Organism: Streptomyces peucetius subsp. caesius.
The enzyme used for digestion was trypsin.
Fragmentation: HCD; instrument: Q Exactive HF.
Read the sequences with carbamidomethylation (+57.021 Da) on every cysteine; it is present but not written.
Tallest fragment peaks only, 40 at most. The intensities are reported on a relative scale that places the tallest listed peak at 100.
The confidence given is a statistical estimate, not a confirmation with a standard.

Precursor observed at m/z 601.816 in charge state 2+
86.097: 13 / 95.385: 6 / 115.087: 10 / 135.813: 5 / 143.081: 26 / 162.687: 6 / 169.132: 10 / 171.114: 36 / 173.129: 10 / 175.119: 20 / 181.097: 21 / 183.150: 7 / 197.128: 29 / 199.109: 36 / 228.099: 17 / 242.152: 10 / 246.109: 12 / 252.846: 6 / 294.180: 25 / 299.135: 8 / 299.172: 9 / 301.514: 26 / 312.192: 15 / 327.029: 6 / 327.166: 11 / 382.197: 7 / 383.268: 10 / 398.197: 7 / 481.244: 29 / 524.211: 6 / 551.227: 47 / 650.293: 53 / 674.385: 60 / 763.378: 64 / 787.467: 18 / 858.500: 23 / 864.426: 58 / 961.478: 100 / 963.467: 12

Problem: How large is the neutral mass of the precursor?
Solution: Multiplying (m/z − 1.00728) by 2 gives a neutral mass of 1201.617 Da.

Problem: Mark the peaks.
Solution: Imm-L/I at 86.097, a2 at 115.087, b2 at 143.081, internal-VP-CO at 169.132, internal-AV at 171.114, y1 at 175.119, internal-PT-H2O at 181.097, internal-VP at 197.128, internal-PT at 199.109, b3 at 242.152, internal-PTL-H2O at 294.180, internal-PTL at 312.192, y6++ at 382.197, y8++ at 481.244, y4 at 551.227, y5 at 650.293, y6 at 763.378, y7 at 864.426, y8 at 961.478

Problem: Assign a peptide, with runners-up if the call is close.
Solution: AAVPTLVSCER
Probability correct: 0.99
Other contenders: none close

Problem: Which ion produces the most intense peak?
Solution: The ion y8 accounts for m/z 961.478: the last 8 residues (PTLVSCER), charge 1+.

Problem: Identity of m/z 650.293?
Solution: m/z 650.293 is labelled y5, which refers to the last 5 residues (VSCER), charge 1+.